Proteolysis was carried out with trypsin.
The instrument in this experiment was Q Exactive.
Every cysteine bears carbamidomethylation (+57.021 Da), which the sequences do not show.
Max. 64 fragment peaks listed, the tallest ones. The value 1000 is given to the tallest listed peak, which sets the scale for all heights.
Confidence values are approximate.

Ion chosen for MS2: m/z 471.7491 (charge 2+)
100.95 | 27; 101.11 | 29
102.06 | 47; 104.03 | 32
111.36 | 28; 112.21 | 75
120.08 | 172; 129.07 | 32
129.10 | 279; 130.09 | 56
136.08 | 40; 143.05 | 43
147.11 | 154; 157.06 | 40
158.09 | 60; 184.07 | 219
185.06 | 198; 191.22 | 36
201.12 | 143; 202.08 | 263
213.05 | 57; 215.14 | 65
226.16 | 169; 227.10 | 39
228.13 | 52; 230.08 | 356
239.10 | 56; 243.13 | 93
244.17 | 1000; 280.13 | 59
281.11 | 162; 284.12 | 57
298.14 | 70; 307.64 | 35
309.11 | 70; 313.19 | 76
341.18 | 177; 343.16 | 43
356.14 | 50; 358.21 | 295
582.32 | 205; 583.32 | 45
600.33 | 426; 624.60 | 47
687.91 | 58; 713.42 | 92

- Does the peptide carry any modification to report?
  No modification to report.

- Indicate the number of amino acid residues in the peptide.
  8 amino acid residues.

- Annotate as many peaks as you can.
  * 147.11 = y1 +K
* 244.17 = y2 +P
* 358.21 = y3 +N
* 600.33 = y5 +EI
* 713.42 = y6 +I
* 230.08 = b2 +ND
* 343.16 = b3 +I
* 129.10 = y1-H2O
* 130.09 = y1-NH3
* 226.16 = y2-H2O
* 341.18 = y3-NH3
* 582.32 = y5-H2O
* 213.05 = b2-NH3
* 202.08 = a2
* 215.14 = internal IE-CO
* 228.13 = internal IN
* 243.13 = internal IE
* 101.11 = K immonium
* 102.06 = E immonium

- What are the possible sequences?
  NDIEINPK (confidence 99%)

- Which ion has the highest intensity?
  The signal at m/z 244.17 is annotated y2: the last 2 residues (PK), charge 1+.

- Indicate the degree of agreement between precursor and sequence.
  Calculated m/z: 471.7482; error: +1.9 ppm.

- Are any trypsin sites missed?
  Count: 0.

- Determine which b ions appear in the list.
  b2 and b3.